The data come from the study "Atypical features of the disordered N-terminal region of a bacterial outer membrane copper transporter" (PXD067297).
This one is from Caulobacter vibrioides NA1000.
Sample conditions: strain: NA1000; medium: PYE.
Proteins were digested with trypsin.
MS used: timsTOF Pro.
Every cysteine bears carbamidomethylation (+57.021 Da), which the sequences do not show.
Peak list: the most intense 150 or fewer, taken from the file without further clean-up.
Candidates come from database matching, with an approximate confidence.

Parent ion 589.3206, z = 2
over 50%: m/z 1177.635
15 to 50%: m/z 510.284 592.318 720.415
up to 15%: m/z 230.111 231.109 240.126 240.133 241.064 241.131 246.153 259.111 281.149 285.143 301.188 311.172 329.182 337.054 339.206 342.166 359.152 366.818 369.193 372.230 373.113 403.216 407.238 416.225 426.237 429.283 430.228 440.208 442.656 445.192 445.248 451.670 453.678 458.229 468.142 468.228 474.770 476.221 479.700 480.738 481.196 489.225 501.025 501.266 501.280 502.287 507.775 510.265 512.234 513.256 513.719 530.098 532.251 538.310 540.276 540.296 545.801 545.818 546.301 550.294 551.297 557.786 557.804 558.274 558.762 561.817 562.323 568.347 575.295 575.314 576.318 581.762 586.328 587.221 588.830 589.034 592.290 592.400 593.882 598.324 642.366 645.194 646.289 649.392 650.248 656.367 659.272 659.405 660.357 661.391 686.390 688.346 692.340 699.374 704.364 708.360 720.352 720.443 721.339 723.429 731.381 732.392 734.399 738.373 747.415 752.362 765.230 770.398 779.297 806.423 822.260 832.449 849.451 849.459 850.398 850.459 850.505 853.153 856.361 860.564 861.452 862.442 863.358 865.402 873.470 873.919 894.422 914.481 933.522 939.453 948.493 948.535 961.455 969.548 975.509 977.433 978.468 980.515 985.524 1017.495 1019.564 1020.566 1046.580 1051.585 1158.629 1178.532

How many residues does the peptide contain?
Length: 11 residues.

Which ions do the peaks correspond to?
- 230.111: b3
- 246.153: y2
- 301.188: a4
- 311.172: b4-H2O
- 329.182: b4
- 416.225: y7-H2O 2+
- 430.228: a5
- 440.208: b5-H2O
- 445.248: y4
- 458.229: b5
- 474.770: y8 2+
- 501.280: y9-H2O 2+
- 510.284: y9 2+
- 545.801: y10 2+
- 575.295: y5-NH3
- 586.328: b6
- 592.318: y5
- 720.415: y6
- 849.459: y7
- 850.459: y7 isotope
- 861.452: b8
- 914.481: b9-H2O
- 948.535: y8
- 985.524: b10-H2O
- 1019.564: y9
- 1177.635: precursor

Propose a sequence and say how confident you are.
#1 SAAVEKFQAAR - 99%

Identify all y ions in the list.
y2, y4, y5, y6, y7, y8, y9 and y10.

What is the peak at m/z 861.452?
Ion: b8. m/z: 861.452. Corresponds to the first 8 residues (SAAVEKFQ), charge 1+.

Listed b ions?
b3, b4, b5, b6 and b8.